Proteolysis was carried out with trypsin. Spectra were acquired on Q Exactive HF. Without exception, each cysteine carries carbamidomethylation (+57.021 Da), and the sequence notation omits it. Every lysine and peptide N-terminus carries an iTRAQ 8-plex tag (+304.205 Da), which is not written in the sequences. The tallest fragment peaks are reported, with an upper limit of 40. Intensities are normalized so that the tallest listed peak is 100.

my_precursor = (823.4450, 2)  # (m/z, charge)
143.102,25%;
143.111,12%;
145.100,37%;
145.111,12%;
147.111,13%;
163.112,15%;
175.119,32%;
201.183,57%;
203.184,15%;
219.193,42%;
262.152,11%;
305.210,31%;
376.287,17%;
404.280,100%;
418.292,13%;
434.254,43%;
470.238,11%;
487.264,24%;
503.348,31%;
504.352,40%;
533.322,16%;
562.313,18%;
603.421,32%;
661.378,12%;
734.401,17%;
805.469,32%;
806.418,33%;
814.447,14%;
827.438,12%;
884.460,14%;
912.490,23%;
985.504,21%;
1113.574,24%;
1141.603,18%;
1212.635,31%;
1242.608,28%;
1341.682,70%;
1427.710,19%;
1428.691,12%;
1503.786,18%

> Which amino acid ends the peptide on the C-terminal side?
The residue is arginine (R).

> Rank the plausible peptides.
#1 VESNPSIQPQSR 99%

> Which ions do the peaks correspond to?
- 175.119: y1
- 262.152: y2
- 376.287: a1
- 404.280: b1
- 470.238: y4-NH3
- 487.264: y4
- 533.322: b2
- 734.401: b4
- 814.447: p-H2O++
- 912.490: y8
- 1113.574: y10
- 1141.603: b8-H2O
- 1242.608: y11

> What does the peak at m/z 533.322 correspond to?
The signal at m/z 533.322 is annotated b2: the first 2 residues (VE), charge 1+.

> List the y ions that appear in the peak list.
y1, y2, y4, y8, y10 and y11.

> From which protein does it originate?
Vacuolar protein sorting-associated protein 26 (C7M84_016997, A0A3R7LUW9), residues 404 to 415.

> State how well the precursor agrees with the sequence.
By calculation the m/z is 823.4442, which means an error of +1.0 ppm.